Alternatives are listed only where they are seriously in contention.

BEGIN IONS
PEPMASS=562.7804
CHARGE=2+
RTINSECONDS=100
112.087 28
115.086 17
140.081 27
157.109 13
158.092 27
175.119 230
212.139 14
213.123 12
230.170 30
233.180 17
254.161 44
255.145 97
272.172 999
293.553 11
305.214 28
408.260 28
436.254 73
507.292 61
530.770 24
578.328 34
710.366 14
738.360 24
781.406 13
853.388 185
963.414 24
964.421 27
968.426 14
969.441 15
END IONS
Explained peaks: 272.172 y2; 175.119 y1; 853.388 b5; 255.145 y2-NH3; 436.254 b1; 507.292 b2; 254.161 y2-H2O; 578.328 b3; 305.214 tag ion; 112.087 imm. R-NH3; 408.260 a1; 158.092 y1-NH3; 738.360 b4; 710.366 a4; 157.109 y1-H2O
First choice: [TMTpro]-MAAC[Carbamidomethyl]DPR
Estimated confidence: very strong, 99%
Close rivals: none in contention
Mods: a TMTpro tag on the N-terminus and carbamidomethylation on C4; Elemental formula: C39[13C]7H78N12[15N]2O14S2; Monoisotopic mass: 1123.5439 Da; Precursor mass error: +2.1 ppm; Intensity explained: 89%; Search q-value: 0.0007; Peptide ends: one end was not made by the enzyme

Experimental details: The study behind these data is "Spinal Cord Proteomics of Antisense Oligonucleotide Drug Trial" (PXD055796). The sample is from Homo sapiens. Recorded for this sample: run type: fraction series; material: spinal cord tissue; extract: high-pH reversed-phase peptide fraction; fraction: 58. The proteins had been digested by trypsin. Instrument used: Orbitrap Astral. Fragmentation used: HCD.